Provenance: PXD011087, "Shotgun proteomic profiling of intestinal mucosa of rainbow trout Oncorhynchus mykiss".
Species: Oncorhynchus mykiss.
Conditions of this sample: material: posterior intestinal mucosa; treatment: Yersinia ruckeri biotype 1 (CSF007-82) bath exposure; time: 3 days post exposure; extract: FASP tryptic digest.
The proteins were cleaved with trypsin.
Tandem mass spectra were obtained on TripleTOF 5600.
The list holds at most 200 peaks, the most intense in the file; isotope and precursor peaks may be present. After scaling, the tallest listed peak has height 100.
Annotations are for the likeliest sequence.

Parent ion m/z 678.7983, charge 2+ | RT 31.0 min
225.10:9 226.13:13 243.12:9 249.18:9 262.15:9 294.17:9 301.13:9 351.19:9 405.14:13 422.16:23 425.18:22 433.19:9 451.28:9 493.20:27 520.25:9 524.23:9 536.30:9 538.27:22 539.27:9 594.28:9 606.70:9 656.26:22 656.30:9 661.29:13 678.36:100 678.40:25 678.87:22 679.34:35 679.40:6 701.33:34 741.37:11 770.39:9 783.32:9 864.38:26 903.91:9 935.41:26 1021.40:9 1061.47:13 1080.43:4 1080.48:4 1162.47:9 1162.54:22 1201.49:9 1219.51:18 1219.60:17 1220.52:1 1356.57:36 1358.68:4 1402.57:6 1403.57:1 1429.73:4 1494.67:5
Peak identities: [(405.14, "y3-17"), (422.16, "y3"), (493.20, "y4"), (520.25, "b5-18"), (656.26, "y5"), (864.38, "b7"), (935.41, "b8"), (1201.49, "y10-18"), (1219.51, "y10"), (1220.52, "y10 iso1"), (1356.57, "prec")]
Potential peptides:
#1 HGTELYYAC[+57.0215]DK (confidence 99%)
Mods: carbamidomethylation on C9; Calculated mass: 1355.5816 Da; Intensity explained: 27%; Backbone bonds with an ion: 4 of 10; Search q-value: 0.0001; Measured neutral mass: 1355.582 Da; Residues whose order the peaks leave open: G2-Y6, C9-K11